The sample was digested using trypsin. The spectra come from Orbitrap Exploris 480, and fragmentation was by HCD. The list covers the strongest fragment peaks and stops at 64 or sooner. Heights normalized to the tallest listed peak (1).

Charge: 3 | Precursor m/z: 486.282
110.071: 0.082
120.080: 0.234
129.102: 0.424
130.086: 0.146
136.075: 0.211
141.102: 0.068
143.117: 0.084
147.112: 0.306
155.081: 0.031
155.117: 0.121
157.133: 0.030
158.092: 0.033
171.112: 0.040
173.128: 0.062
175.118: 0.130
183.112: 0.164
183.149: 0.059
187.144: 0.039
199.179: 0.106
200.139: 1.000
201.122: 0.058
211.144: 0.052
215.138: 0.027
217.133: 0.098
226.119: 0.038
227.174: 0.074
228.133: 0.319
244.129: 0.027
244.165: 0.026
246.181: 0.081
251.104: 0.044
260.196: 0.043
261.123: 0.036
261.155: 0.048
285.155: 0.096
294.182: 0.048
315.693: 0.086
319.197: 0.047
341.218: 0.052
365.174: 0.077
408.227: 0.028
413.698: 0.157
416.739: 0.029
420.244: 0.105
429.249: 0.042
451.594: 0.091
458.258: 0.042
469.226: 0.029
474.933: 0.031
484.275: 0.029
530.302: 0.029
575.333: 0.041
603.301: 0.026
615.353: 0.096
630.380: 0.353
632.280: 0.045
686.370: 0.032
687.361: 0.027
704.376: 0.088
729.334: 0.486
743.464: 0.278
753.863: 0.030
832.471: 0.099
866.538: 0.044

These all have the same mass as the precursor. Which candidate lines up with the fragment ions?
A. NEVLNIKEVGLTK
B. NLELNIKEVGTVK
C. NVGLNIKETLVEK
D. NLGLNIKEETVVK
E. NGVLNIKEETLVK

Chosen: D (NLGLNIKEETVVK).

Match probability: 99%
Ions assigned:
147.112 y1+ +K
246.181 y2+ +V
173.128 y3++ +V
575.333 y5+ +ET
704.376 y6+ +E
832.471 y7+ +K
416.739 y7++
530.302 y9++ +NI
615.353 y11++ +GL
228.133 b2+ +NL
285.155 b3+ +G
129.102 y1-H2O+
130.086 y1-NH3+
215.138 y4-NH3++
686.370 y6-H2O+
687.361 y6-NH3+
408.227 y7-NH3++
200.139 a2+
341.218 internal-LNI